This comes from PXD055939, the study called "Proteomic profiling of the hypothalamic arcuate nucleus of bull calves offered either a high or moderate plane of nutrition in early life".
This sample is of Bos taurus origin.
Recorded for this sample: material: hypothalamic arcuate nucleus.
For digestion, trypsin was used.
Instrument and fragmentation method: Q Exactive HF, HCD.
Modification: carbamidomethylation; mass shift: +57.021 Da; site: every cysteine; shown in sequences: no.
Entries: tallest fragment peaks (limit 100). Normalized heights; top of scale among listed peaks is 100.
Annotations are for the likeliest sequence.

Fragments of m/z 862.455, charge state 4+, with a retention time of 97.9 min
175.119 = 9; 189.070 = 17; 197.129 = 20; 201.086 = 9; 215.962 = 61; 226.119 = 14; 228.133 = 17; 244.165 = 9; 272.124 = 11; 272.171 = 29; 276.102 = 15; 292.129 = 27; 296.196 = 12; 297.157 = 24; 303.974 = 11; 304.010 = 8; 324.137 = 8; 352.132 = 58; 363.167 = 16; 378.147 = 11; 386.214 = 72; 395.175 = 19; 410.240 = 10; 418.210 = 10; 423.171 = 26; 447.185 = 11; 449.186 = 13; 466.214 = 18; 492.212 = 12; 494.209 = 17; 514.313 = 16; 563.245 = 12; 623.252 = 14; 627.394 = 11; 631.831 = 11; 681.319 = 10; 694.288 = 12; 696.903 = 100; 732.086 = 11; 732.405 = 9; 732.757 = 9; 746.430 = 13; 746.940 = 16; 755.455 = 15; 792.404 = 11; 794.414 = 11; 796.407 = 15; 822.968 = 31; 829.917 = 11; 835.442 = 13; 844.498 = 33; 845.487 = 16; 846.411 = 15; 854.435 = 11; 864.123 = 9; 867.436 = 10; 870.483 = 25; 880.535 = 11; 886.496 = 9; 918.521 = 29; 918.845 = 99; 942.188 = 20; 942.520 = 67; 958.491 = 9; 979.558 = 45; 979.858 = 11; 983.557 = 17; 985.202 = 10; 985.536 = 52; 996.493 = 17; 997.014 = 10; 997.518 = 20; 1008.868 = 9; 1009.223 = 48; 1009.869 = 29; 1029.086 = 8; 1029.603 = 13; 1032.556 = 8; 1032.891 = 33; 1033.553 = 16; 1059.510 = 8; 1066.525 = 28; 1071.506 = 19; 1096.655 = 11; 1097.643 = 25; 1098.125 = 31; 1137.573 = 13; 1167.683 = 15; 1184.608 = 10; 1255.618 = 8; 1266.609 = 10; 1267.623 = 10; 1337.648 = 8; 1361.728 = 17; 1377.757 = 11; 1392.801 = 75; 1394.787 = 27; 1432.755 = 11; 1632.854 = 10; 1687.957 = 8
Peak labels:
  175.119 y1 +R
  386.214 y4 +PGG
  514.313 y5 +K
  627.394 y6 +L
  755.455 y7 +Q
  870.483 y8 +D
  983.557 y9 +I
  1096.655 y10 +L
  1167.683 y11 +A
  1392.801 y13 +PQ
  696.903 y13^2
  746.430 y14^2 +V
  1687.957 y16 +PV
  844.498 y16^2
  979.558 y20^2
  1029.086 y21^2 +V
  1097.643 y22^2 +H
  732.086 y22^3
  918.521 y27^3
  942.188 y28^3 +A
  985.202 y29^3 +E
  1008.868 y30^3 +A
  1032.556 y31^3 +A
  189.070 b2 +MG
  352.132 b3 +Y
  423.171 b4 +A
  494.209 b5 +A
  623.252 b6 +E
  694.288 b7 +A
  1337.648 b27-18^2
  324.137 a3
  395.175 a4
  466.214 a5
  197.129 internal-PV
  201.086 internal-AE
  226.119 internal-PQ
  228.133 internal-VGA
  272.124 internal-AAE
  292.129 internal-GYA
  296.196 internal-PVV
  297.157 internal-PQA
  363.167 internal-GYAA
  410.240 internal-PQAL
  447.185 internal-APYD
Top candidate: MGYAAEAPYDAIHVGAAAPVVPQALIDQLKPGGR - very high
Modified residues: none
Elemental formula: C155H244N42O45S
Monoisotopic mass: 3445.7816 Da
Bond coverage: 21 of 33
Protein: Protein-L-isoaspartate(D-aspartate) O-methyltransferase (PCMT1, P15246)
Organism: Bos taurus